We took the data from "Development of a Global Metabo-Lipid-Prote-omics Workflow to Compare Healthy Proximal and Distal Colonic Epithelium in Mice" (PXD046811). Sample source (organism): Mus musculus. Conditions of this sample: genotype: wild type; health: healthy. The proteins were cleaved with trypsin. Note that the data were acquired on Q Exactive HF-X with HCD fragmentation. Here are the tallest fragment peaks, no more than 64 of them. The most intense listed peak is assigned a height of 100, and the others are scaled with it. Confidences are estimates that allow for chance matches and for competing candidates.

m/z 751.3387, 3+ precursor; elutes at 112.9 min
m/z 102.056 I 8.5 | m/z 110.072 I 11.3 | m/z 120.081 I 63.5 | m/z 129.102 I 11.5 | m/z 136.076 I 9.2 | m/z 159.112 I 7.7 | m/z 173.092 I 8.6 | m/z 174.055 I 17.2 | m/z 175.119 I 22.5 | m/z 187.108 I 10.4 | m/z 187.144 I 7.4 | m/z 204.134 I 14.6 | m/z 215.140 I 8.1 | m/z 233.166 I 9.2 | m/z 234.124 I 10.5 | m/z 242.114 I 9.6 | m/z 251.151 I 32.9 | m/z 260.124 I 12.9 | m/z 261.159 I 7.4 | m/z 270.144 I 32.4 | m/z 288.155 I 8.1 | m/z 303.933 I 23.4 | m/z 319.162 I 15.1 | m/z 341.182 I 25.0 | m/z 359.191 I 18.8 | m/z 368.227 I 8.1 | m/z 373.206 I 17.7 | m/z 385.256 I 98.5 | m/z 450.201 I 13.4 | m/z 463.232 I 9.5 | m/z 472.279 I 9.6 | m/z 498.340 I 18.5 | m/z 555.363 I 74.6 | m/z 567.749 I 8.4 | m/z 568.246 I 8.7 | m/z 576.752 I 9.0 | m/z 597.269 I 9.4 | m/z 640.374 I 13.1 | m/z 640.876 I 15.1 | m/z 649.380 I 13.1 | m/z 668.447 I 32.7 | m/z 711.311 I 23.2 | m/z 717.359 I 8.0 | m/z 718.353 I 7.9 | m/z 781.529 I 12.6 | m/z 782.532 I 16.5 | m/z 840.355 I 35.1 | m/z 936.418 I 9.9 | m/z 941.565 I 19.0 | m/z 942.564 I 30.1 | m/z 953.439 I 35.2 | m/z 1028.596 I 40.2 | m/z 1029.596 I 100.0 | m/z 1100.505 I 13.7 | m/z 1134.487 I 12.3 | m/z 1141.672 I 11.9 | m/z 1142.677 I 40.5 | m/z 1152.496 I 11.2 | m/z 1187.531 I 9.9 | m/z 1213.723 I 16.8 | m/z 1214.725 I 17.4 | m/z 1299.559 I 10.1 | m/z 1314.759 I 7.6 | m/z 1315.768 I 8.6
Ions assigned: y2 204.134; y3 319.162; y4 450.201; y5 597.269; y6 711.311; y7 840.355; y8 953.439; y9 1100.505; y10 1187.531; b2 251.151; b4 463.232; b7 718.353; b8 936.418; b10 1152.496; b10++ 576.752; b11 1299.559; y1-H2O 129.102; y2-NH3 187.108; b10-H2O 1134.487; b10-H2O++ 567.749; E immonium 102.056; H immonium 110.072; F immonium 120.081; b10-H2O++ isotope 568.246
First choice: LHPDPGTW[+31.9898]ESFLENFMDGK 0.90
Modified residues: dioxidation on W8 | Chemical formula: C101H142N24O33S | Calculated monoisotopic mass: 2250.9892 Da | Precursor error: +2.3 ppm | Matched intensity: 31% | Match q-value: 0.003 | Precursor neutral mass: 2250.994 Da